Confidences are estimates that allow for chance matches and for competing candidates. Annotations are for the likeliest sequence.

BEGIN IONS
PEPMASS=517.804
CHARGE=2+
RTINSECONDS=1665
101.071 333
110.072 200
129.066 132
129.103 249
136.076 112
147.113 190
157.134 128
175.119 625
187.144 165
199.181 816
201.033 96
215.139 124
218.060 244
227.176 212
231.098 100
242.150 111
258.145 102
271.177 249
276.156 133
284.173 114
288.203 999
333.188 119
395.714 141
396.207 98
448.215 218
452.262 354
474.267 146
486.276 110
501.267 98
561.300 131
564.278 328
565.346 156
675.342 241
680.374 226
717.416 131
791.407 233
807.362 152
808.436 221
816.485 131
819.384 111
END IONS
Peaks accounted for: 101.07: imm Q; 110.07: imm H; 129.10: y1-H2O; 147.11: y1; 199.18: a2; 227.18: b2; 284.17: y2; 395.71: y7-H2O^2+; 396.21: y7-NH3^2+; 452.26: y4; 565.35: y5; 680.37: y6; 791.41: y7-NH3; 808.44: y7
Suggested sequence: LLQDLPAHK (0.99)
Elemental formula: C47H79N13O13
Monoisotopic mass: 1033.5920 Da
Intensity explained: 40%
Cleavages seen: 6 of 8
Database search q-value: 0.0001
Measured neutral mass: 1033.593 Da
Residues whose order the peaks leave open: P6-A7

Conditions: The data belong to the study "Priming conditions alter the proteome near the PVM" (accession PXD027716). This sample is of Mus musculus origin. The digest was prepared with trypsin. Precursors were fragmented using HCD; instrument: Q Exactive HF.